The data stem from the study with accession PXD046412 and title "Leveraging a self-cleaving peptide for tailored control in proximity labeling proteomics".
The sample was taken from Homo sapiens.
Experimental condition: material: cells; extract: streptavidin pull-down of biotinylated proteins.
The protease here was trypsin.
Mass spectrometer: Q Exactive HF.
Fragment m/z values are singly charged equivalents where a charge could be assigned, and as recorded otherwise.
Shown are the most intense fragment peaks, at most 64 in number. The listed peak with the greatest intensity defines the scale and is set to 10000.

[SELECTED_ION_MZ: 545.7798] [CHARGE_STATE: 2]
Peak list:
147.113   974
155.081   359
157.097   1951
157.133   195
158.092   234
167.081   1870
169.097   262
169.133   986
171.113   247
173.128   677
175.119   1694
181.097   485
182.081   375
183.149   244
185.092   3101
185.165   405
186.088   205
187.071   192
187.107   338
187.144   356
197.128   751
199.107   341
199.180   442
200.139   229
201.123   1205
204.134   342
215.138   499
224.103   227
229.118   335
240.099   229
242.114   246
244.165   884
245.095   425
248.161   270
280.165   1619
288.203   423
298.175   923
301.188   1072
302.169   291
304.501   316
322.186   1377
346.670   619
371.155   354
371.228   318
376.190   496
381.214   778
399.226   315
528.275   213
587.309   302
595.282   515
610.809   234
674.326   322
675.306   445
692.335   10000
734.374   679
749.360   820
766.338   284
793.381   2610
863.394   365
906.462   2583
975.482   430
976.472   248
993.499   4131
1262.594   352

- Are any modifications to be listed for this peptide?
  No, none.

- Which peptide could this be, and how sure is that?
  PSLTPSGEFR 99%

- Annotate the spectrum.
  175.119 = y1 | 322.186 = y2 | 595.282 = y5 | 692.335 = y6 | 346.670 = y6++ | 793.381 = y7 | 906.462 = y8 | 993.499 = y9 | 185.092 = b2 | 298.175 = b3 | 399.226 = b4 | 158.092 = y1-NH3 | 674.326 = y6-H2O | 675.306 = y6-NH3 | 975.482 = y9-H2O | 976.472 = y9-NH3 | 167.081 = b2-H2O | 280.165 = b3-H2O | 381.214 = b4-H2O | 157.097 = a2 | 371.228 = a4 | 171.113 = internal TP-CO | 173.128 = internal SL-CO | 181.097 = internal TP-H2O | 187.071 = internal GE | 187.144 = internal LT-CO | 197.128 = internal LT-H2O | 199.107 = internal TP | 201.123 = internal SL | 215.138 = internal LT | 224.103 = internal PSG-H2O | 242.114 = internal PSG | 302.169 = internal SLT | 371.155 = internal PSGE

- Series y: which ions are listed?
  y1, y2, y5, y6, y7, y8 and y9.